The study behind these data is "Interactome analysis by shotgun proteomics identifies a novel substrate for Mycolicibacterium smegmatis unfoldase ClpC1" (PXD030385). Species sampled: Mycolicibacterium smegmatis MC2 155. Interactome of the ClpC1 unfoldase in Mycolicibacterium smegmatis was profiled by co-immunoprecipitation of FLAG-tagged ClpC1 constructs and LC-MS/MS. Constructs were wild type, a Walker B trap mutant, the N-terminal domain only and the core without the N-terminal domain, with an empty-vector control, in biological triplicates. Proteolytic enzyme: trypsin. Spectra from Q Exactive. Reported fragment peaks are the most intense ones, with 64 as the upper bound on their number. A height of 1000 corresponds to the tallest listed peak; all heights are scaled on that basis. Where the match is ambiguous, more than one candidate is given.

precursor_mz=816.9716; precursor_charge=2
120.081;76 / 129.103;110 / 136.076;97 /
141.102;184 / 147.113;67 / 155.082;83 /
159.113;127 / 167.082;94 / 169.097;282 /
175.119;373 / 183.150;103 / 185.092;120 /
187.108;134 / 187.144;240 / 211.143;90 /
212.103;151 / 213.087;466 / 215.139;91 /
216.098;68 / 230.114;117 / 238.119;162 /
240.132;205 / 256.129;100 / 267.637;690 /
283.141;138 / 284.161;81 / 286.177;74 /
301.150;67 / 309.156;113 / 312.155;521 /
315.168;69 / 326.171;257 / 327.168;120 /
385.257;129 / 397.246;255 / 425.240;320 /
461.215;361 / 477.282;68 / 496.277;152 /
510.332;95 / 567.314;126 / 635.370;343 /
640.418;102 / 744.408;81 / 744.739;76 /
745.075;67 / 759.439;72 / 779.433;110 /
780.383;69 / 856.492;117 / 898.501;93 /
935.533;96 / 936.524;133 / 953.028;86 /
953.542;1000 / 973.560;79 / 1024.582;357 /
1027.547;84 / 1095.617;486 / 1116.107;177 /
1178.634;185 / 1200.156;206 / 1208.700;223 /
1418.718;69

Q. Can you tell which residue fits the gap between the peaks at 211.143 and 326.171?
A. The match is aspartate (D): gap 115.028, residue mass 115.027.

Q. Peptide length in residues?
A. 16 residues in total.

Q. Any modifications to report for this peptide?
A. None to report.

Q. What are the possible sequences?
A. IPDVIAAPPGIVTVDR
Conf.: 99%

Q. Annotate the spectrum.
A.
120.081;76 [unassigned] / 129.103;110 [unassigned] / 136.076;97 [unassigned] /
141.102;184 [unassigned] / 147.113;67 [unassigned] / 155.082;83 [unassigned] /
159.113;127 [unassigned] / 167.082;94 [unassigned] / 169.097;282 [unassigned] /
175.119;373 [y1] / 183.150;103 [a2] / 185.092;120 [unassigned] /
187.108;134 [unassigned] / 187.144;240 [unassigned] / 211.143;90 [b2] /
212.103;151 [unassigned] / 213.087;466 [unassigned] / 215.139;91 [unassigned] /
216.098;68 [unassigned] / 230.114;117 [unassigned] / 238.119;162 [unassigned] /
240.132;205 [unassigned] / 256.129;100 [unassigned] / 267.637;690 [unassigned] /
283.141;138 [unassigned] / 284.161;81 [unassigned] / 286.177;74 [unassigned] /
301.150;67 [unassigned] / 309.156;113 [unassigned] / 312.155;521 [int. PDV] /
315.168;69 [unassigned] / 326.171;257 [b3] / 327.168;120 [unassigned] /
385.257;129 [unassigned] / 397.246;255 [a4] / 425.240;320 [b4] /
461.215;361 [unassigned] / 477.282;68 [unassigned] / 496.277;152 [int. PDVIA] /
510.332;95 [unassigned] / 567.314;126 [int. PDVIAA] / 635.370;343 [unassigned] /
640.418;102 [unassigned] / 744.408;81 [unassigned] / 744.739;76 [unassigned] /
745.075;67 [unassigned] / 759.439;72 [y7] / 779.433;110 [unassigned] /
780.383;69 [unassigned] / 856.492;117 [y8] / 898.501;93 [unassigned] /
935.533;96 [y9-H2O] / 936.524;133 [y9-NH3] / 953.028;86 [unassigned] /
953.542;1000 [y9] / 973.560;79 [unassigned] / 1024.582;357 [y10] /
1027.547;84 [unassigned] / 1095.617;486 [y11] / 1116.107;177 [unassigned] /
1178.634;185 [unassigned] / 1200.156;206 [unassigned] / 1208.700;223 [y12] /
1418.718;69 [unassigned]

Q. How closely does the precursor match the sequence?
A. The calculated m/z equals 816.9696; accordingly, the error equals +2.4 ppm.

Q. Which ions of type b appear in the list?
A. b2, b3 and b4.

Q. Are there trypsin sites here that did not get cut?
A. Missed sites: 0.